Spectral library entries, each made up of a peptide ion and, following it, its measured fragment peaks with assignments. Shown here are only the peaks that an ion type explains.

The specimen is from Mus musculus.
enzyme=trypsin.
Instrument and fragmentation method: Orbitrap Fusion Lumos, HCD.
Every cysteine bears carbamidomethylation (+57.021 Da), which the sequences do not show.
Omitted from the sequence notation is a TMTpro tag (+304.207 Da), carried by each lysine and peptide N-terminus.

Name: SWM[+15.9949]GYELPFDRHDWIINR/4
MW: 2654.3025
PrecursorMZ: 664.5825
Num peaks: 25
110.071 13 immonium H
120.081 57 immonium F
136.076 47 immonium Y
159.092 18 immonium W
175.119 14 y1
305.215 16 intact tag
392.246 15 b1
490.255 15 y11^3+
550.331 8 a2
555.302 24 y8^2+
578.326 35 b2
686.353 9 y10^2+
701.410 35 y5
725.363 18 b3
725.868 27 y11-H2O^2+
734.877 100 y11^2+
768.347 15 internal-PFDRHD
782.383 44 b4
791.418 33 y12^2+
846.935 13 y13-H2O^2+
855.938 34 y13^2+
953.495 10 y7
965.980 24 y15^2+
1010.485 11 b6-CH4SO
1074.486 12 b6
P(correct): 99%

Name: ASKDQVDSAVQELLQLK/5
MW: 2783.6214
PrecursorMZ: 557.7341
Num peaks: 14
101.071 12 immonium Q
305.215 27 intact tag
376.255 17 b1
448.298 42 b3^2+
451.320 100 y1
505.809 29 b4^2+
564.404 36 y2
569.839 92 b5^2+
619.374 25 b6^2+
675.434 25 y3-NH3
676.889 32 b7^2+
692.459 27 y3
747.416 19 b9-NH3^2+
755.920 31 b9^2+
P(correct): 99%

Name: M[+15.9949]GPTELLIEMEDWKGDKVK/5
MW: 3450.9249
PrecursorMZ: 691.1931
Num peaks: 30
102.055 10 immonium E
199.180 11 internal-LL-CO
227.175 7 internal-LL
243.134 12 internal-EL
261.090 7 internal-EM
305.215 15 intact tag
445.273 7 b2-CH4SO
451.321 29 y1
452.250 23 b1
491.849 14 y3^2+
509.271 37 b2
529.685 7 y6^3+
530.018 10 y6^3+ isotope
577.873 26 y5^2+
591.710 23 y7^3+
630.053 14 y8^3+
673.068 23 y9^3+
689.361 14 b4-H2O
707.372 16 b4
716.750 28 y10^3+
759.764 29 y11^3+
772.417 16 b5-CH4SO
797.459 22 y12^3+
835.155 9 y13^3+
836.414 100 b5
885.504 8 b6-CH4SO
921.505 7 a6
949.497 48 b6
1062.580 26 b7
1154.742 7 y5
P(correct): 99%

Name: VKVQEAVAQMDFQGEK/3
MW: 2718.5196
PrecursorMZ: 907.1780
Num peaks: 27
200.103 7 internal-AQ
305.214 32 intact tag
376.289 7 a1
404.283 24 b1
451.320 46 y1
468.330 11 b3^2+
532.357 26 b4^2+
580.362 14 y2
596.882 68 b5^2+
632.400 100 b6^2+
637.385 61 y3
681.934 65 b7^2+
717.454 55 b8^2+
748.417 14 y4-NH3
765.443 17 y4
781.482 32 b9^2+
836.585 11 b2
904.516 22 b11^2+
912.511 28 y5
935.654 8 b3
1027.536 24 y6
1158.570 23 y7
1263.791 8 b6
1357.675 13 y9
1362.857 12 b7
1433.891 7 b8
1808.016 7 b11
P(correct): 99%